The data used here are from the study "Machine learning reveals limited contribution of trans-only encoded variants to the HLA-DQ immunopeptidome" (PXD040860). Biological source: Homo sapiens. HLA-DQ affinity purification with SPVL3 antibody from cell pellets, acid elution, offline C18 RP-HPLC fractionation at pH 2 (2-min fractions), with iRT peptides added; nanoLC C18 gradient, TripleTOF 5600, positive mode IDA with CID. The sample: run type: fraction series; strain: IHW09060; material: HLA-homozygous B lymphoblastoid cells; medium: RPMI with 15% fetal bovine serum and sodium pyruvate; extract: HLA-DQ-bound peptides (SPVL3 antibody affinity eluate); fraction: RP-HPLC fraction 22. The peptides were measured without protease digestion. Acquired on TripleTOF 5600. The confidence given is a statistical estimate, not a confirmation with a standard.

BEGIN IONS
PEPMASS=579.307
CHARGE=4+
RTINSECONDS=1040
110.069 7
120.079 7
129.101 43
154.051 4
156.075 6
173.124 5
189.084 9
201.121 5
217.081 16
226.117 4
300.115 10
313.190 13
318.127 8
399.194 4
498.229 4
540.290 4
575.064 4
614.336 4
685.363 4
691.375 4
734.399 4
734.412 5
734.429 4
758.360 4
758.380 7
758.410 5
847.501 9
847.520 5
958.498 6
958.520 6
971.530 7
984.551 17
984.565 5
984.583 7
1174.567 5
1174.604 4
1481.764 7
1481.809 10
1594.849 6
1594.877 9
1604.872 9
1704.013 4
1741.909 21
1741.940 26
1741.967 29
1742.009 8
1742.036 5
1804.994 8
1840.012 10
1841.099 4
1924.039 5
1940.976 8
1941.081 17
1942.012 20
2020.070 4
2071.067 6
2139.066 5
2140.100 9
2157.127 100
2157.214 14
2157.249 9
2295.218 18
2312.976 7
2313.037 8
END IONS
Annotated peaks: 110.069 immonium H, 120.079 immonium F, 129.101 a2, 156.075 y1, 226.117 b3-H2O, 300.115 int(SET-H2O), 318.127 int(SET), 498.229 int(PRED), 540.290 y17++++, 575.064 precursor-NH3++++, 614.336 y14+++, 734.412 y5, 847.501 y6, 971.530 y15++, 984.551 y7, 1481.764 y11, 1594.849 y12, 1741.940 y13, 1924.039 y15-H2O, 1942.012 y15, 2071.067 y16, 2140.100 y17-H2O
ID: GVSETVFLPREDHLFRKFH
Estimated probability: 99%
Mods: none; Molecular formula: C107H160N30O28; Calculated mass: 2313.2018 Da; Intensity explained: 33%; Cleavages seen: 11 of 18; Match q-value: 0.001; Organism: Homo sapiens; Precursor neutral mass: 2313.199 Da; Residues whose order the peaks leave open: G1-V2, P9-D12, F15-F18